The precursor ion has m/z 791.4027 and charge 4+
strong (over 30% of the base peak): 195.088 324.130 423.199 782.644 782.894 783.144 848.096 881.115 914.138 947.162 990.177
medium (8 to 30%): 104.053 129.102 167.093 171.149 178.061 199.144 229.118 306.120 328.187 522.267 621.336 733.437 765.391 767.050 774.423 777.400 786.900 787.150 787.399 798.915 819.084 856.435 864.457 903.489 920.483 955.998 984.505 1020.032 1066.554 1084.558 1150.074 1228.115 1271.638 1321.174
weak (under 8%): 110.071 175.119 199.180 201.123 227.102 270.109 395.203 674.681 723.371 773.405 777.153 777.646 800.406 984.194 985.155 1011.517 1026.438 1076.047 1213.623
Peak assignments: y1 = 175.119; y6 = 733.437; y13++ = 798.915; y14++ = 856.435; y15++ = 920.483; y16++ = 955.998; y17++ = 1020.032; y18++ = 1084.558; y18+++ = 723.371; y19++ = 1150.074; y19+++ = 767.050; y21++ = 1228.115; y21+++ = 819.084; y22++ = 1271.638; y22+++ = 848.096; y23++ = 1321.174; y23+++ = 881.115; y24+++ = 914.138; y25+++ = 947.162; y26+++ = 990.177; y27++++ = 777.153; b2 = 195.088; b3 = 324.130; b4 = 423.199; b5 = 522.267; b6 = 621.336; b8 = 765.391; b9 = 864.457; y17-NH3++ = 1011.517; y18-NH3++ = 1076.047; b3-H2O = 306.120; a2 = 167.093; a4 = 395.203; p-H2O++++ = 786.900; p-NH3++++ = 787.150; int(VV-CO) = 171.149; int(VV) = 199.144; int(EV-CO) = 201.123; int(EV) = 229.118; int(EVV) = 328.187; imm(M) = 104.053; imm(H) = 110.071; y27++++ isotope = 777.400; y27++++ 2nd isotope = 777.646; p-NH3++++ isotope = 787.399
Hits:
1. GHEVVVSGVMEQAKDNYAMLRDPVKSFR	99%
Elemental formula: C137H220N40O42S2
Cleavages seen: 17 of 27
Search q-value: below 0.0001
Source protein: Transcription termination factor Rho (rho, B2UR37)
Organism: Akkermansia muciniphila
Stretches of unproven order: N16-D22, P23-F27

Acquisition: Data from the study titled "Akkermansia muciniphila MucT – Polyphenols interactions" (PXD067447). The sample is from Akkermansia muciniphila ATCC BAA-835. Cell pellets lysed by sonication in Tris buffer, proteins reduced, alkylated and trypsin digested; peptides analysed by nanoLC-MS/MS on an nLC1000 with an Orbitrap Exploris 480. The sample: strain: MucT (ATCC BAA-835); material: cells; medium: basal medium; treatment: vehicle control; time: 21 h. Cleavage enzyme: trypsin. Spectra from Orbitrap Exploris 480, fragmentation method HCD.